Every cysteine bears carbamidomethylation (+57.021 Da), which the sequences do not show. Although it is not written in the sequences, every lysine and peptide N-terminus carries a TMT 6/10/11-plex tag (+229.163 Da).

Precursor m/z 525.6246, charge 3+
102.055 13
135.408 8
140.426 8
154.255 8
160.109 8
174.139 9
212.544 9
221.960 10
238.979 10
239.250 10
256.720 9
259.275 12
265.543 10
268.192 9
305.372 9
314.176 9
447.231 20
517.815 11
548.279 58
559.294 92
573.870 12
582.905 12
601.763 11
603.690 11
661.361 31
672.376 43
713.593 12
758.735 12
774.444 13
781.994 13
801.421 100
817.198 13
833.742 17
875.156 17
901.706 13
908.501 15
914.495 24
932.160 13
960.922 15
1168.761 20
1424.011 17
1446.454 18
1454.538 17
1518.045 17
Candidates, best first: {"DVDIEIITSGQR": "99%"}
Elemental formula: C64[13C]4H116N17[15N]O24 | Precursor error: +0.3 ppm | Cleavages seen: 6 of 11 | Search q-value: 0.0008 | Protein: Heparan sulfate proteoglycan 2 (Perlecan) (MGAL_10B082162, A0A8B6H9R0) | Location: 2095-2106 | Taxon: Mytilus galloprovincialis | Neutral mass: 1573.852 Da
Labelled peaks: 102.055 -> immonium E | 447.231 -> y4 | 548.279 -> y5 | 559.294 -> b3 | 661.361 -> y6 | 672.376 -> b4 | 774.444 -> y7 | 801.421 -> b5 | 914.495 -> b6

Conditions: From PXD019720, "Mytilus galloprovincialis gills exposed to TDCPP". Sample from Mytilus galloprovincialis. The sample: run type: fraction series; material: gills; mixed conditions: control, solvent control (acetone) and TDCPP 10 µg/L at 7 and 28 days; extract: high pH reversed-phase peptide fraction; fraction: fraction 3. Protease for the digest: trypsin. The instrument used was LTQ Orbitrap Elite.